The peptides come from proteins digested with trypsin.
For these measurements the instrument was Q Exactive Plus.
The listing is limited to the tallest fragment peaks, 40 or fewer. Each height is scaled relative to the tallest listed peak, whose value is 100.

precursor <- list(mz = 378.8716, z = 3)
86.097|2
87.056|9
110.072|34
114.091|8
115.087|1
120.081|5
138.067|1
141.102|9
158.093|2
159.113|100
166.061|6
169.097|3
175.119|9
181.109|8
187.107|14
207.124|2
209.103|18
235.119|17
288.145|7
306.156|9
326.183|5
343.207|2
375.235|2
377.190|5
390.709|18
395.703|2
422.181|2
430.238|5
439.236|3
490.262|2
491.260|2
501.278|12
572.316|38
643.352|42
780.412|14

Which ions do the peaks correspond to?
175.119 y1+ +R; 343.207 y3+ +PA; 430.238 y4+ +S; 501.278 y5+ +A; 572.316 y6+ +A; 643.352 y7+ +A; 780.412 y8+ +H; 390.709 y8++; 439.236 y9++ +P; 187.107 b2+ +SV; 158.093 y1-NH3+; 326.183 y3-NH3+; 169.097 b2-H2O+; 159.113 a2+; 181.109 HA-CO internal; 207.124 PH-CO internal; 209.103 HA internal; 235.119 PH internal; 306.156 APH internal; 377.190 APHA internal; 110.072 imm H

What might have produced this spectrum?
- SVAPHAAASPAR, very high

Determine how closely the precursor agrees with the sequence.
Using the theoretical m/z of 378.8720, one obtains an error of -1.0 ppm.

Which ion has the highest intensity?
The peak at m/z 159.113 belongs to a2+, i.e. the first 2 residues (SV), charge 1+, minus CO.

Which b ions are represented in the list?
b2.

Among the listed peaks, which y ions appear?
y1, y3, y4, y5, y6, y7, y8 and y9.